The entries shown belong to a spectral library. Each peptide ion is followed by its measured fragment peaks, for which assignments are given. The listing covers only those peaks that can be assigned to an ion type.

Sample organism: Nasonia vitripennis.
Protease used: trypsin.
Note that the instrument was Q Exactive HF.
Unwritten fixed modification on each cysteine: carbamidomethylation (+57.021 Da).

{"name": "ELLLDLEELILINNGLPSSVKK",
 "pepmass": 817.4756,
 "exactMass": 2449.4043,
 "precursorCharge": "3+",
 "mz": [215.14, 225.12, 243.13, 285.16, 338.21, 342.20, 356.22, 485.26, 645.39, 826.46, 929.54, 934.05, 991.56, 1043.58, 1048.10, 1156.67, 1269.75, 1382.84],
 "y": [100, 18, 84, 15, 32, 30, 21, 17, 80, 30, 17, 16, 33, 58, 19, 47, 60, 23],
 "assignment": ["a2", "b2-H2O", "b2", "internal NGL", "b3-H2O", "internal LLD", "b3", "internal LEEL", "y6", "b7", "y9", "y17^2+", "y18^2+", "y10", "y19^2+", "y11", "y12", "y13"]}
P(correct): 99%

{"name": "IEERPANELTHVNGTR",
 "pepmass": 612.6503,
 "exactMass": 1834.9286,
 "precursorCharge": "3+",
 "mz": [175.12, 342.18, 447.23, 546.30, 683.36, 784.41, 797.42, 861.93, 921.44, 939.45, 1153.60],
 "y": [100, 19, 45, 61, 49, 41, 13, 21, 17, 52, 18],
 "assignment": ["y1", "y6^2+", "y4", "y5", "y6", "y7", "y14^2+", "y15^2+", "b8-H2O", "b8", "b10"]}
P(correct): 99%

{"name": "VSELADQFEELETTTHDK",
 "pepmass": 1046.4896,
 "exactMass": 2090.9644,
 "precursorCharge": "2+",
 "mz": [169.10, 187.11, 199.07, 215.14, 217.08, 243.13, 244.09, 253.09, 262.14, 298.14, 300.15, 315.13, 316.15, 330.17, 399.20, 428.22, 429.24, 482.26, 500.25, 597.29, 601.29, 615.30, 702.34, 725.35, 730.83, 743.36, 796.85, 813.37, 831.38, 888.92, 890.43, 944.47, 953.44, 996.96, 1037.49, 1055.50, 1073.51, 1148.51, 1184.54, 1202.55, 1331.60, 1349.62, 1459.67, 1460.65, 1477.68, 1645.75, 1663.74, 1776.83],
 "y": [21, 15, 9, 8, 15, 12, 10, 7, 16, 83, 9, 10, 59, 41, 36, 8, 28, 13, 40, 10, 31, 19, 56, 9, 7, 15, 8, 12, 51, 12, 11, 50, 8, 9, 14, 11, 49, 8, 14, 80, 11, 100, 10, 37, 39, 10, 76, 12],
 "assignment": ["b2-H2O", "b2", "internal SE-H2O", "internal EL-CO", "internal SE", "internal EL", "internal DQ", "internal HD", "y2", "b3-H2O", "internal LAD", "internal ADQ", "b3", "internal SEL", "y3", "internal LADQ", "b4", "b5-H2O", "y4", "b6-H2O", "y5", "b6", "y6", "b7-H2O", "y12-NH3^2+", "b7", "y13^2+", "y7-H2O", "y7", "y15^2+", "b8", "y8", "y16^2+", "y17^2+", "parent-H2O^2+", "y9-H2O", "y9", "b10", "y10-H2O", "y10", "y11-H2O", "y11", "y12-H2O", "y12-NH3", "y12", "y14-H2O", "y14", "y15"]}
P(correct): 99%

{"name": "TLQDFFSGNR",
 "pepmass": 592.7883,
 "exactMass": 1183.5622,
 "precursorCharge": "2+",
 "mz": [84.04, 86.10, 101.07, 120.08, 175.12, 187.14, 197.13, 215.14, 242.15, 244.09, 346.18, 433.21, 476.72, 580.28, 727.35, 842.38, 953.41, 970.43],
 "y": [17, 91, 30, 78, 14, 100, 5, 29, 6, 12, 11, 27, 24, 28, 29, 44, 10, 39],
 "assignment": ["Imm-Q-NH3", "Imm-L/I", "Imm-Q", "Imm-F", "y1", "a2", "b2-H2O", "b2", "internal LQ", "internal QD", "y3", "y4", "y8-H2O^2+", "y5", "y6", "y7", "y8-NH3", "y8"]}
P(correct): 99%

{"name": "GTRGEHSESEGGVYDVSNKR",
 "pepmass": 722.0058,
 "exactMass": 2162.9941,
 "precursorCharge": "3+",
 "mz": [175.12, 359.69, 363.17, 418.68, 427.69, 441.23, 462.20, 471.20, 504.29, 526.72, 535.73, 592.75, 603.36, 638.30, 642.28, 716.00, 718.38, 723.82, 781.32, 854.36, 881.45, 980.52, 1037.53, 1094.56, 1184.48, 1223.60, 1283.55, 1310.63],
 "y": [19, 5, 27, 9, 24, 22, 16, 23, 28, 26, 19, 62, 40, 19, 31, 9, 52, 7, 7, 9, 100, 7, 17, 56, 8, 9, 10, 21],
 "assignment": ["y1", "y6^2+", "b7^2+", "b8-H2O^2+", "b8^2+", "y7^2+", "b9-H2O^2+", "b9^2+", "y4", "b10-H2O^2+", "b10^2+", "b12^2+", "y5", "b6", "b13^2+", "parent-H2O^3+", "y6", "b14^2+", "b15^2+", "b8", "y7", "y8", "y9", "y10", "b12", "y11", "b13", "y12"]}
P(correct): 99%